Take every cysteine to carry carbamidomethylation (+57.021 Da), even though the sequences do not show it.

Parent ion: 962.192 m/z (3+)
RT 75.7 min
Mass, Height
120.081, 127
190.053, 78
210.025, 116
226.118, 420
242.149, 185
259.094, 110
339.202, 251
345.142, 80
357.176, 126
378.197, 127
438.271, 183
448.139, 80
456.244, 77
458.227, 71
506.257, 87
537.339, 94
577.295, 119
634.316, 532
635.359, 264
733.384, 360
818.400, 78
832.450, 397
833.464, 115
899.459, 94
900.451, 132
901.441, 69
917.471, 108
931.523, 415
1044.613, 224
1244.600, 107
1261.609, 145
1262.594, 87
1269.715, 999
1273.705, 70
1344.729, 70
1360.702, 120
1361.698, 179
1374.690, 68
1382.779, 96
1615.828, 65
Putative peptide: LQDVFNTVGSEAIQLPQIVVVGAQSSGK, probability 90%
Modifications: none
Theoretical neutral mass: 2883.5342 Da
Bond coverage: 16 of 27
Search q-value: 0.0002
Neutral mass: 2883.554 Da
Order taken from the database: L1-Q2, F5-T7, G9-A12, Q14-L15, P16-Q17, S25-K28
Fragment annotation:
378.197  y4
506.257  y5
577.295  y6
634.316  y7
733.384  y8
832.450  y9
931.523  y10
1044.613  y11
1269.715  y13
635.359  y13++
242.149  b2
357.176  b3
456.244  b4
818.400  b7
917.471  b8
1261.609  b12
1374.690  b13
1615.828  b15
899.459  b8-H2O
900.451  b8-NH3
226.118  PQ internal
339.202  QLP internal
345.142  GSEA internal
438.271  PQIV internal
537.339  PQIVV internal
120.081  imm(F)

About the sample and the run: The digestion used trypsin. Ions fragmented via HCD.